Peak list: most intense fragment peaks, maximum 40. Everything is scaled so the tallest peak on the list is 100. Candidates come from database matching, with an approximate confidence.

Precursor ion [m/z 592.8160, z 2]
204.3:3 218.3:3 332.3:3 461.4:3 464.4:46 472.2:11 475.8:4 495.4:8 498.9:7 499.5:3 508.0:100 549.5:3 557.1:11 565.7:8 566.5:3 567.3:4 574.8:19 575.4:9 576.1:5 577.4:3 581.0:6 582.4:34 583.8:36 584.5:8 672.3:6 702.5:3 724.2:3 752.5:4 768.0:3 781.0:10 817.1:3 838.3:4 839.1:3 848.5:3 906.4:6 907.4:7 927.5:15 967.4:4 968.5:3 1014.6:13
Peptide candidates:
* AVSPQQLQDAK - 99%
Modifications: none
Chemical formula: C50H85N15O18
Theoretical neutral mass: 1183.6197 Da
Mass error: -1.9 ppm
Share of listed intensity explained: 55%
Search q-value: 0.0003
Precursor neutral mass: 1183.617 Da
Labelled peaks: 218.3 (y2), 461.4 (y4), 702.5 (y6), 927.5 (y8), 464.4 (y8 2+), 1014.6 (y9), 508.0 (y9 2+), 967.4 (b9), 557.1 (y10 2+ or y5-NH3), 583.8 (precursor-H2O 2+), 968.5 (b9 iso1)

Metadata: Organisms in this study: Bathymodiolus thermophilus and Bathymodiolus azoricus. Sample conditions: material: gill tissue. The proteins had been digested by trypsin. MS2 resolution: low (0.5 m/z tolerance).